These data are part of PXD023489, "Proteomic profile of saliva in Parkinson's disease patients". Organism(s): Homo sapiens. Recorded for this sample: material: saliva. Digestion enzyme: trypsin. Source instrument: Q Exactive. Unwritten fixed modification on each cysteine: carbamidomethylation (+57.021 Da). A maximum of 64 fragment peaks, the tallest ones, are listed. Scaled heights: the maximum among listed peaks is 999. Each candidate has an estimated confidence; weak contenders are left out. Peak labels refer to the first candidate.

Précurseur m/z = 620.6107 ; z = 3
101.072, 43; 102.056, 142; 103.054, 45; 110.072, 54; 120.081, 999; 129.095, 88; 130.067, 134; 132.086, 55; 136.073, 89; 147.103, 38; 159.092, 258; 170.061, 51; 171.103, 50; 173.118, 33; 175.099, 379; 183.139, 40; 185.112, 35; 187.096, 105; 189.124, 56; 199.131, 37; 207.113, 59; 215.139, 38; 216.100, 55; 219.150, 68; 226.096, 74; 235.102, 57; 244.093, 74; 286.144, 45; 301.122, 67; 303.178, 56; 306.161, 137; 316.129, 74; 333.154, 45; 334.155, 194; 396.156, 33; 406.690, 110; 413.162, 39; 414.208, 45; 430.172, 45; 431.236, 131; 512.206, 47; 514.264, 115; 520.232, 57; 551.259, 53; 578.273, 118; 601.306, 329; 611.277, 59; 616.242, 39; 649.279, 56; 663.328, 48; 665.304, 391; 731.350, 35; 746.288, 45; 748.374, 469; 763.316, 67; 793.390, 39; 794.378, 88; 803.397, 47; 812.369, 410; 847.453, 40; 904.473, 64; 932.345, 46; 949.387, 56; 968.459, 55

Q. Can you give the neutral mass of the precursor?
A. 1858.810 Da = 3 × (m/z − 1.00728).

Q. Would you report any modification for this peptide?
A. Yes, record oxidation on M11.

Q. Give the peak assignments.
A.
* 303.178 = y2
* 431.236 = y3
* 578.273 = y4
* 665.304 = y5
* 333.154 = y5^2
* 812.369 = y6
* 406.690 = y6^2
* 968.459 = y8
* 334.155 = b2
* 520.232 = b3
* 649.279 = b4
* 763.316 = b5
* 949.387 = b7
* 414.208 = y3-NH3
* 601.306 = y5-CH4SO
* 748.374 = y6-CH4SO
* 746.288 = b5-NH3
* 932.345 = b7-NH3
* 306.161 = a2
* 216.100 = internal EN-CO
* 244.093 = internal EN
* 316.129 = internal WE
* 430.172 = internal WEN
* 101.072 = immonium Q
* 102.056 = immonium E
* 120.081 = immonium F
* 159.092 = immonium W

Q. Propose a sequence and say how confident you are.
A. FWWENEGVFSM(+15.99)QQR, very strong

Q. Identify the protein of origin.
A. Myeloperoxidase (MPO, P05164), residues 678 to 691.

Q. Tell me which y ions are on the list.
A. y2, y3, y4, y5, y6 and y8.

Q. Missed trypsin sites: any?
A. No missed sites.